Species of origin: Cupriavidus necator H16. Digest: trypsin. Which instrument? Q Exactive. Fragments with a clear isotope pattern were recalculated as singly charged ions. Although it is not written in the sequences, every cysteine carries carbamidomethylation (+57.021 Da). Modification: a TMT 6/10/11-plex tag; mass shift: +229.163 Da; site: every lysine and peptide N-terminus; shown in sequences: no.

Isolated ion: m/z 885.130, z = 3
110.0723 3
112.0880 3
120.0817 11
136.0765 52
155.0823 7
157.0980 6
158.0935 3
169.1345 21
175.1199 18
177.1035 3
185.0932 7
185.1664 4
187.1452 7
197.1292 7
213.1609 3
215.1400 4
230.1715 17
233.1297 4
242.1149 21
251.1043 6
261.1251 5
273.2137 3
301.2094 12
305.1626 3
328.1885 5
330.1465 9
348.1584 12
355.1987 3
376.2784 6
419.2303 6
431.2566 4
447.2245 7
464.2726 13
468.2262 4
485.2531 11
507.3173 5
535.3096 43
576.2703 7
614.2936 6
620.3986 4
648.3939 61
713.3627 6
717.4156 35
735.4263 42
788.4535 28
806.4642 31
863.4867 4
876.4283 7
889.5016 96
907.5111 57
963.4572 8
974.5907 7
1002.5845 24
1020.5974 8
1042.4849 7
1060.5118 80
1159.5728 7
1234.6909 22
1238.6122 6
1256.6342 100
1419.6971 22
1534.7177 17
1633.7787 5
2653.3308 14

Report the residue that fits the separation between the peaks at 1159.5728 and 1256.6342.
Delta = 97.0614; match: proline (P) (residue mass 97.0528).

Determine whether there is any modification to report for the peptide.
No, nothing to report.

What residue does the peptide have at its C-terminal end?
Arginine (R).

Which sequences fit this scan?
1) AYAISATLVDYPVPSYVEYFR | 0.99

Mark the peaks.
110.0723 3 unknown
112.0880 3 immonium R-NH3
120.0817 11 immonium F
136.0765 52 immonium Y
155.0823 7 unknown
157.0980 6 int PS-CO
158.0935 3 y(1)-NH3
169.1345 21 int PV-CO
175.1199 18 y(1)
177.1035 3 unknown
185.0932 7 int PS
185.1664 4 int LV-CO
187.1452 7 int TL-CO
197.1292 7 int PV
213.1609 3 int LV
215.1400 4 int TL
230.1715 17 tag ion
233.1297 4 int YP-CO
242.1149 21 unknown
251.1043 6 int SY
261.1251 5 int YP
273.2137 3 a(1)
301.2094 12 b(1)
305.1626 3 y(2)-NH3
328.1885 5 int LVD
330.1465 9 int PSY-H2O
348.1584 12 int PSY
355.1987 3 unknown
376.2784 6 unknown
419.2303 6 unknown
431.2566 4 unknown
447.2245 7 int VPSY
464.2726 13 b(2)
468.2262 4 y(3)-NH3
485.2531 11 y(3)
507.3173 5 a(3)
535.3096 43 b(3)
576.2703 7 int PSYVE
614.2936 6 y(4)
620.3986 4 a(4)
648.3939 61 b(4)
713.3627 6 y(5)
717.4156 35 b(5)-H2O
735.4263 42 b(5)
788.4535 28 b(6)-H2O
806.4642 31 b(6)
863.4867 4 unknown
876.4283 7 y(6)
889.5016 96 b(7)-H2O
907.5111 57 b(7)
963.4572 8 y(7)
974.5907 7 unknown
1002.5845 24 b(8)-H2O
1020.5974 8 b(8)
1042.4849 7 unknown
1060.5118 80 y(8)
1159.5728 7 y(9)
1234.6909 22 b(10)
1238.6122 6 unknown
1256.6342 100 y(10)
1419.6971 22 y(11)
1534.7177 17 y(12)
1633.7787 5 unknown
2653.3308 14 unknown

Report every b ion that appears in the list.
b1, b2, b3, b4, b5, b6, b7, b8 and b10.

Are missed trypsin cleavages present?
It has none.